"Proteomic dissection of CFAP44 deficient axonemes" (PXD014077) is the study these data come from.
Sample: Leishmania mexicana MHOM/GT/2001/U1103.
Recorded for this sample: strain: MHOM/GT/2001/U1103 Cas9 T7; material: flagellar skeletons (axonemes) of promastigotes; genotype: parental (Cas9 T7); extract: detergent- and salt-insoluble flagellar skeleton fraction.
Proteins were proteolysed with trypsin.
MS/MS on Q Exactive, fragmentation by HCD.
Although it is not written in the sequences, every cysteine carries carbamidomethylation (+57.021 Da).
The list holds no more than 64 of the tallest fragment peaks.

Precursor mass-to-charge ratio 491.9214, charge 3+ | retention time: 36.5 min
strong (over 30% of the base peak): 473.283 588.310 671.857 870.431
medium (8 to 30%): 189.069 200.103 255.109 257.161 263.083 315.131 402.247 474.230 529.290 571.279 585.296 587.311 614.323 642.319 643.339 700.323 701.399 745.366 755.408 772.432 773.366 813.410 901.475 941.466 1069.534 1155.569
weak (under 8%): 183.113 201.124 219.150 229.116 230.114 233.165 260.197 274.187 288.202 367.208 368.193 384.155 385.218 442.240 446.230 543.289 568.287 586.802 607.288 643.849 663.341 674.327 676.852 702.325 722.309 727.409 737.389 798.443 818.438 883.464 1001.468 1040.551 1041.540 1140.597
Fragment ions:
- 274.187: y2+ +VR
- 402.247: y3+ +Q
- 473.283: y4+ +A
- 588.310: y5+ +D
- 701.399: y6+ +L
- 772.432: y7+ +A
- 901.475: y8+ +E
- 529.290: y9++ +R
- 586.802: y10++ +D
- 643.339: y11++ +I
- 671.857: y12++ +G
- 189.069: b2+ +MG
- 702.325: b6+
- 773.366: b7+ +A
- 1001.468: b9+ +LD
- 257.161: y2-NH3+
- 385.218: y3-NH3+
- 571.279: y5-NH3+
- 755.408: y7-NH3+
- 883.464: y8-H2O+
- 442.240: y8-H2O++
- 1040.551: y9-NH3+
- 1155.569: y10-NH3+
- 663.341: y12-NH3++
- 674.327: a6+
- 745.366: a7+
- 200.103: int(AQ)
- 201.124: int(ID-CO)
- 229.116: int(ID)
- 315.131: int(DAQ)
Proposed peptide: MGIDREALDAQVR
Estimated confidence: 99%
Modified residues: none; Elemental formula: C60H104N20O21S; Calculated mass: 1472.7406 Da; Intensity explained: 61%; Cleavages seen: 11 of 12; Organism: Leishmania mexicana; Measured neutral mass: 1472.742 Da